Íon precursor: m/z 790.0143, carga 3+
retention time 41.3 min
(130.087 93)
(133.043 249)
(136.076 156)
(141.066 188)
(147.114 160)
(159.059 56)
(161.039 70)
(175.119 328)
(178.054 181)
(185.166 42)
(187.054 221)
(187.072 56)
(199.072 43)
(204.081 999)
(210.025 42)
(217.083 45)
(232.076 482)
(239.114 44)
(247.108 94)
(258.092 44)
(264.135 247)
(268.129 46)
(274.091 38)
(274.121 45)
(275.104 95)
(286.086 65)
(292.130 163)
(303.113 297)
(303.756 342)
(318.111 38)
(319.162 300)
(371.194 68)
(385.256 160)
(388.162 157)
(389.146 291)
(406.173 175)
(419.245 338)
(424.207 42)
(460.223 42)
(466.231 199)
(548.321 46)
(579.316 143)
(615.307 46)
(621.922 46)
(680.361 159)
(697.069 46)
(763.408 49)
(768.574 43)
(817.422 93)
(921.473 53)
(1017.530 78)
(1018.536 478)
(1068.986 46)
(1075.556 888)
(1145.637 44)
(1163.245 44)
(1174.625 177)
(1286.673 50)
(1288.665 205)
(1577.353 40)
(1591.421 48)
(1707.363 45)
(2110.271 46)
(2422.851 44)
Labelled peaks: y1 (147.114); y3 (319.162); y4 (466.231); y5 (579.316); y6 (680.361); y7 (817.422); y9 (1017.530); y10 (1145.637); y19^2 (1068.986); b2 (232.076); b3 (303.113); y1-17 (130.087); a1 (133.043); a2 (204.081)
Putative IDs:
#1 C[+57.0215]AADESAENC[+57.0215]DKSLHTLFGDK (confidence 99%)
Modified residues: carbamidomethylation on C1 and carbamidomethylation on C10; Formula: C96H150N28O38S2; Calculated mass: 2367.0107 Da; Precursor mass error: +4.4 ppm; Intensity explained: 34%; Bond coverage: 10 of 20; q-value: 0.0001; Measured neutral mass: 2367.021 Da
Probable second peptide in the scan: QYNVGPSASQYPLR [z=2] - y1 (175.119); b2 (292.130); y3 (385.256); b3 (406.173); y4 (548.321); y6 (763.408); y9 (1018.536); y10 (1075.556); y11 (1174.625); y12 (1288.665)

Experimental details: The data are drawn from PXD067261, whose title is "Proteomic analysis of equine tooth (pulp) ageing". Sample: Equus caballus. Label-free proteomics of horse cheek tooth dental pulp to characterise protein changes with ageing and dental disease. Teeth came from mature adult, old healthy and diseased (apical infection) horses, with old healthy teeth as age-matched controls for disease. Protein digestion was performed with trypsin. The instrument was Q Exactive HF.